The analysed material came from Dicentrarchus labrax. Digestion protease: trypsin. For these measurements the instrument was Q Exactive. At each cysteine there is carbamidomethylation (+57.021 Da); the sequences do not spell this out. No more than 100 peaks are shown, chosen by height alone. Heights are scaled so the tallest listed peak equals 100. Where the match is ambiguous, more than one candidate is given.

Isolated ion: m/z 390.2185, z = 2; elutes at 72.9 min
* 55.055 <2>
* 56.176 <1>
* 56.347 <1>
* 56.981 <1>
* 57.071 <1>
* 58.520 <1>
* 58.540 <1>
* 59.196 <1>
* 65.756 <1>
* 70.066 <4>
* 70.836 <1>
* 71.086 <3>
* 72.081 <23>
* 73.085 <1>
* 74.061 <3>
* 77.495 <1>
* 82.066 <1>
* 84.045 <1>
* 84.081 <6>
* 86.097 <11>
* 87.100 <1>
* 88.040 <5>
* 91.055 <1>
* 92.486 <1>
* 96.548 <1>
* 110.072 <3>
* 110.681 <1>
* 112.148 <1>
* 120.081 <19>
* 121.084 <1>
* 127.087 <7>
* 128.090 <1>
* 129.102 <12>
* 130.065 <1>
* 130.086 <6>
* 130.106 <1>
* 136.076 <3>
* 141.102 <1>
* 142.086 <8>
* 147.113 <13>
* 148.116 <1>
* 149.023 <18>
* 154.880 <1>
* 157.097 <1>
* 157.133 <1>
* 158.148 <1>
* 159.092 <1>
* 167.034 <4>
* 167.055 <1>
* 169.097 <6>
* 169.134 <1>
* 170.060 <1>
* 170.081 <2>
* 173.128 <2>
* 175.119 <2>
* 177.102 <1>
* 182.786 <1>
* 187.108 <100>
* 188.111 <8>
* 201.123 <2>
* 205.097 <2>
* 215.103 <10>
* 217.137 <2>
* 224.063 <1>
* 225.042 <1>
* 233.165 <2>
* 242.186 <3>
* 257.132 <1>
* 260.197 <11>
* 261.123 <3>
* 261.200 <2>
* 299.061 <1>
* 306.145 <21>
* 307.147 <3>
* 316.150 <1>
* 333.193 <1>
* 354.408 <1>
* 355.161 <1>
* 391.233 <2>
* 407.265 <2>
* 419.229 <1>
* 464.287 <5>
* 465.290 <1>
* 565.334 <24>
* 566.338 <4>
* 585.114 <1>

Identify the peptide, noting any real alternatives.
DVTGFLK (almost certain, 98%)

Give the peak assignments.
mz,ion
147.113,y1
260.197,y2
407.265,y3
464.287,y4
565.334,y5
215.103,b2
316.150,b3
129.102,y1-H2O
130.086,y1-NH3
242.186,y2-H2O
355.161,b4-H2O
88.040,a1
187.108,a2
173.128,int(VT-CO)
177.102,int(GF-CO)
201.123,int(VT)
205.097,int(GF)
306.145,int(TGF)
419.229,int(TGFL)
72.081,immonium V
74.061,immonium T
84.081,immonium K-NH3
86.097,immonium L/I
120.081,immonium F
73.085,immonium V iso1
87.100,immonium L/I iso1
121.084,immonium F iso1
130.106,y1-H2O iso1
148.116,y1 iso1
188.111,a2 iso1
261.200,y2 iso1
307.147,int(TGF) iso1
465.290,y4 iso1
566.338,y5 iso1

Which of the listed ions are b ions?
b2 and b3.

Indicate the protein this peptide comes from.
26S proteasome non-ATPase regulatory subunit 13 (psmd13, A0A8C4I254), residues 3 to 9.

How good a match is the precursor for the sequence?
The calculated value is m/z 390.2185, and the resulting error is -0.1 ppm.

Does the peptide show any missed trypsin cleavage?
None present.